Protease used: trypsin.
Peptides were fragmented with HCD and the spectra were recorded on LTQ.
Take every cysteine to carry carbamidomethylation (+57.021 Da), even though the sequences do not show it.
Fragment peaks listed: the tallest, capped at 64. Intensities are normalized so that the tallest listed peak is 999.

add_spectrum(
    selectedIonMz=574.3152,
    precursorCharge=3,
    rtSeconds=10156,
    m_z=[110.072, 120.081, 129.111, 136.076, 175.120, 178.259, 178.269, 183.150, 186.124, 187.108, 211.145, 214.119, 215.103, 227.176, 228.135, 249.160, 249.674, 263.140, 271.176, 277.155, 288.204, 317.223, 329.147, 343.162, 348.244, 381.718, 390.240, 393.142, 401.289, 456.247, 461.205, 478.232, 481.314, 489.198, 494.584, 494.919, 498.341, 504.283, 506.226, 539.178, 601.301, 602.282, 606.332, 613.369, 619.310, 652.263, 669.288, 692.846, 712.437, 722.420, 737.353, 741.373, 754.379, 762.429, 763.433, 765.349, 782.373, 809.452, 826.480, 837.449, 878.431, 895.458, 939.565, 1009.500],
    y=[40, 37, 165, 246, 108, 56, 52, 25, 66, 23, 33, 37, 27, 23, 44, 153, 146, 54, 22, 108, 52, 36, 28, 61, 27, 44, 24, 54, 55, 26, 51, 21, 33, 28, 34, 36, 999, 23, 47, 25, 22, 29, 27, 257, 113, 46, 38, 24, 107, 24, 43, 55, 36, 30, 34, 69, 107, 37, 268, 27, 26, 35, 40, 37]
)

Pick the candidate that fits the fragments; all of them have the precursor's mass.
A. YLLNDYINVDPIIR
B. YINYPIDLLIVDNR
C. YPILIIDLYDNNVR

A

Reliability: 99%
Assignments:
136.076	immonium Y
175.120	y1
183.150	int PI-CO
186.124	int NV-CO
187.108	int VD-CO
211.145	int PI
214.119	int NV
215.103	int VD
227.176	int LL
228.135	int LN
249.160	a2
249.674	y4 2+
271.176	y2-NH3
277.155	b2
288.204	y2
329.147	int NVD
343.162	int LND
390.240	b3
393.142	int NDY
401.289	y3
456.247	int LLND
481.314	y4-NH3
498.341	y4
504.283	b4
506.226	int LNDY
601.301	b5-H2O
602.282	b5-NH3
613.369	y5
619.310	b5
712.437	y6
754.379	a6
765.349	b6-NH3
782.373	b6
809.452	y7-NH3
826.480	y7
878.431	b7-NH3
895.458	b7
939.565	y8
1009.500	b8